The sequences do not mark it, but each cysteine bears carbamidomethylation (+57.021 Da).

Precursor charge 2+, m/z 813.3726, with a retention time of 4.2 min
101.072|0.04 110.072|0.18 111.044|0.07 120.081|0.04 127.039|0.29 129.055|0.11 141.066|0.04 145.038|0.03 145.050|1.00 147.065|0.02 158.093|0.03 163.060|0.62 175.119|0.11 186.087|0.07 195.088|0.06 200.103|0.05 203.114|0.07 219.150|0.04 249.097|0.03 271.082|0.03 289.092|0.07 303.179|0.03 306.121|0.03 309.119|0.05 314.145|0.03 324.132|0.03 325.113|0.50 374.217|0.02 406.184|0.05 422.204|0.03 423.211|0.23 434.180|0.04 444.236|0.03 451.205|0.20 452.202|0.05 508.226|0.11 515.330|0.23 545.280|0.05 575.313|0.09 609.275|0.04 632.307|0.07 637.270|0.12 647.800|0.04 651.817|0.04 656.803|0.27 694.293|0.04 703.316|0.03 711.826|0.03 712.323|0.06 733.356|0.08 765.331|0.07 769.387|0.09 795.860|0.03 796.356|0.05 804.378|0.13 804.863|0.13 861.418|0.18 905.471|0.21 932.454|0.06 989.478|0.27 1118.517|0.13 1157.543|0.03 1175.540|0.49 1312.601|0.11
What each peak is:
* 175.12 = y1
* 303.18 = y3
* 374.22 = y4
* 545.28 = y7
* 632.31 = y8
* 733.36 = y9
* 861.42 = y11
* 932.45 = y12
* 989.48 = y13
* 1118.52 = y14
* 1175.54 = y15
* 1312.60 = y16
* 656.80 = y16++
* 186.09 = b3
* 314.15 = b4
* 451.21 = b5
* 508.23 = b6
* 637.27 = b7
* 694.29 = b8
* 765.33 = b9
* 422.20 = y11-H2O++
* 647.80 = y16-H2O++
* 711.83 = y17-H2O++
* 712.32 = y17-NH3++
* 434.18 = b5-NH3
* 158.09 = a3
* 423.21 = a5
* 609.28 = a7
* 804.86 = precursor-NH3++
* 195.09 = int. HG
* 200.10 = int. AQ
* 306.12 = int. HGE-H2O
* 324.13 = int. HGE
* 101.07 = immonium Q
* 110.07 = immonium H
ID: GGAQHGEGAGATSGGGAAGR (prob. 0.99)
Modified residues: none; Molecular formula: C62H100N26O26; Theoretical neutral mass: 1624.7302 Da; Matched intensity: 46%; Bonds covered: 13 of 19; Protein: Uncharacterized protein (CHLRE_06g272350v5, A0A2K3DNE6); Taxon: Chlamydomonas reinhardtii

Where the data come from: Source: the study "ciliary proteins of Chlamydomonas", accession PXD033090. Species sampled: Chlamydomonas reinhardtii. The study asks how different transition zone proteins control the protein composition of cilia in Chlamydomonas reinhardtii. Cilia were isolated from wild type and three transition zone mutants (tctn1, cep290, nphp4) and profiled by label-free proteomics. Recorded for this sample: strain: 21gr (CC-1690, mt+); genotype: wild type; material: cilia. Enzyme used for proteolysis: trypsin. Spectra from Q Exactive HF, fragmentation method HCD.